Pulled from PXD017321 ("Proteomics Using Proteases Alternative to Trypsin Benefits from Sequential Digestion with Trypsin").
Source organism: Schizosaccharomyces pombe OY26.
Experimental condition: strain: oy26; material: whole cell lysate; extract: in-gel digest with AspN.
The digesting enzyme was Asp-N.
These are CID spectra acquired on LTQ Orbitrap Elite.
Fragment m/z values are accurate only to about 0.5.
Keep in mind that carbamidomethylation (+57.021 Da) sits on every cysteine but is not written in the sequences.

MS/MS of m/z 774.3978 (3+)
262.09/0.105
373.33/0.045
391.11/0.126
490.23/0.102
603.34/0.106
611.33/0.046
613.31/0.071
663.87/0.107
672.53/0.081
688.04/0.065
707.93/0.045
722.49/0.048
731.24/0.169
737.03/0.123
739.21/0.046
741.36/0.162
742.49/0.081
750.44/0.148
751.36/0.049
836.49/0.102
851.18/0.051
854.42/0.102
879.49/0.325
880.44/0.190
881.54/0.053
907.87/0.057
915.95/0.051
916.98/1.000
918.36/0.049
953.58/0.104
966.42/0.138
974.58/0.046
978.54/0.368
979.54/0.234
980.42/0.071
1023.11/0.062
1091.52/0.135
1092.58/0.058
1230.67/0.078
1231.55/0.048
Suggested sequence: (ac)-SFNVPKEEEKIVEFWREI - almost certain
Modifications: acetylation on the N-terminus | Chemical formula: C108H161N25O32 | Theoretical neutral mass: 2320.1739 Da | Intensity explained: 46% | Bonds covered: 8 of 17 | Species: Schizosaccharomyces pombe | Order not shown by the fragments: S1-F2, P5-K10, W15-I18
Fragment ions: 391.11: b3; 490.23: b4; 603.34: y4; 611.33: y14³⁺; 672.53: b11²⁺; 750.44: y5; 751.36: y5 iso1; 851.18: b14-H2O²⁺; 879.49: y6; 880.44: y6 iso1; 966.42: y15²⁺; 978.54: y7; 979.54: y7 iso1; 1023.11: y16²⁺; 1091.52: y8; 1092.58: y8 iso1; 1230.67: b10; 1231.55: b10 iso1